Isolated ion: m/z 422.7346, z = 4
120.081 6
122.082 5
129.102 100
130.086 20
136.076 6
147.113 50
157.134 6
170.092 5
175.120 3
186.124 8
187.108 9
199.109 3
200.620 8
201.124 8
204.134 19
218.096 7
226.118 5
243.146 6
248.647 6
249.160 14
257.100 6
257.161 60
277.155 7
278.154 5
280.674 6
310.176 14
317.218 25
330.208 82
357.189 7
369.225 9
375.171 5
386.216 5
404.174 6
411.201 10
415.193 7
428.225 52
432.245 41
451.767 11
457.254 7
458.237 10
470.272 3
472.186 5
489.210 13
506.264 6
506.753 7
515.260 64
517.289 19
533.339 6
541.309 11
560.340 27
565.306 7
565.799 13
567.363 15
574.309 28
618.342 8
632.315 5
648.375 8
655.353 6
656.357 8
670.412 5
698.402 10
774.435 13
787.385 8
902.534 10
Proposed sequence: GGKNAINMKDVKDLGK (0.99)
Calculated monoisotopic mass: 1686.9087 Da
Precursor error: +0.4 ppm
Organism: Homo sapiens
Fragment ions:
  147.113 y1
  204.134 y2
  317.218 y3
  432.245 y4
  560.340 y5
  280.674 y5 2+
  330.208 y6 2+
  774.435 y7
  902.534 y8
  451.767 y8 2+
  517.289 y9 2+
  574.309 y10 2+
  243.146 b3
  357.189 b4
  428.225 b5
  541.309 b6
  655.353 b7
  515.260 b10 2+
  129.102 y1-H2O
  130.086 y1-NH3
  186.124 y2-H2O
  187.108 y2-NH3
  565.306 y10-H2O 2+
  565.799 y10-NH3 2+
  226.118 b3-NH3
  170.092 b4-H2O 2+
  411.201 b5-NH3
  375.171 internal MKD
  489.210 internal NMKD

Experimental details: Sample from Homo sapiens. The protein sample was treated with trypsin for digestion. The experiment used HCD for fragmentation.